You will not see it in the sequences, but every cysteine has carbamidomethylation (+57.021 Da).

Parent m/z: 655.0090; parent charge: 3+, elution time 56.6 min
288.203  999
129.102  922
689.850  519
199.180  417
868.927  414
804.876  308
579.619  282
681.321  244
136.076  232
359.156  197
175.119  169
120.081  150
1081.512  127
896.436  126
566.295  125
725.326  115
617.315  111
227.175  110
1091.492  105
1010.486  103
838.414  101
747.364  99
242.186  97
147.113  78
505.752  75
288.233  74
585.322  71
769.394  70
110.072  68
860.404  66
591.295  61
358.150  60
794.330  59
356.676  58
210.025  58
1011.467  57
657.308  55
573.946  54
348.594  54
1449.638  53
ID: LLKDDPSLANSKDYDLR, confident
Theoretical neutral mass: 1962.0058 Da; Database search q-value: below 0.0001; Protein: non-specific serine/threonine protein kinase (AXG93_2752s1760, A0A176VUW8); Residues: 69-85; Protein's organism: Marchantia polymorpha; Observed mass: 1962.005 Da; Order not fixed by the main ion series: P6-L8, S11-K12, Y14-D15
Peak assignments:
mz,ion
136.076,immonium Y
175.119,y1
199.180,a2
227.175,b2
242.186,int(LK)
288.203,y2
359.156,int(KDD)
505.752,y8 2+
566.295,y4
579.619,y15 3+
585.322,b5
617.315,y16 3+
681.321,y5
689.850,y12 2+
747.364,y13 2+
804.876,y14 2+
838.414,b15 2+
860.404,y15-NH3 2+
868.927,y15 2+
896.436,y7
1010.486,y8
1081.512,y9

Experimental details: The origin of the sample is Marchantia polymorpha. Sample details: run type: fraction series; material: thallus with rhizoids; pooled conditions: Tak-1, Tak-2, Mpfer-1, Mpmri-1; extract: strong cation exchange fractionation; fraction: SCX fraction 8. Enzyme: trypsin. Instrument used: Q Exactive Plus. Fragmentation used: HCD.